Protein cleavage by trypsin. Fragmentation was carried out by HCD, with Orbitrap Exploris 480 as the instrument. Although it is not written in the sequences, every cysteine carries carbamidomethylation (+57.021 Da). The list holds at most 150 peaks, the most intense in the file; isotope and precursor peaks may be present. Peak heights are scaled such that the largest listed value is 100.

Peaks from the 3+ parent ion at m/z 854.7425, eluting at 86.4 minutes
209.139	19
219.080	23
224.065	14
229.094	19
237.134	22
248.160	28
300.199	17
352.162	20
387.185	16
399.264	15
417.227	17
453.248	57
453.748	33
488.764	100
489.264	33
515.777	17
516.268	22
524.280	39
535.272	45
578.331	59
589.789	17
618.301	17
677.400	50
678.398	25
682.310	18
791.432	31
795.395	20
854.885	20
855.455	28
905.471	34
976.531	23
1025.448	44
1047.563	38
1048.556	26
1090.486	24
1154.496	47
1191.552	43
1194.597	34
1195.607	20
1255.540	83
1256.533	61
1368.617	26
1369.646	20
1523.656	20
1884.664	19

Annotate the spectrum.
248.160 y2+
535.272 y5+
682.310 y6+
795.395 y7+
1025.448 y9+
1154.496 y10+
1255.540 y11+
1368.617 y12+
237.134 b2+
352.162 b3+
578.331 b5+
677.400 b6+
791.432 b7+
905.471 b8+
453.248 b8++
976.531 b9+
488.764 b9++
1047.563 b10+
524.280 b10++
1194.597 b11+
1090.486 y10-CH4SO+
515.777 b10-NH3++
209.139 a2+
219.080 internal-AM[Oxidation]
229.094 internal-NN
453.748 b8++ isotope
489.264 b9++ isotope
678.398 b6+ isotope
1195.607 b11+ isotope
1256.533 y11+ isotope

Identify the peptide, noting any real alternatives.
HVDILVNNAAM[Oxidation]LTEDDLM[Oxidation]TGETK
Confidence: near certain

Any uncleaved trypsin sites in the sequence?
None present.

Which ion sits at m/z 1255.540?
m/z 1255.540, ion y11+, the last 11 residues (TEDDLMTGETK), charge 1+.

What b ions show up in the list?
b2, b3, b5, b6, b7, b8, b9, b10 and b11.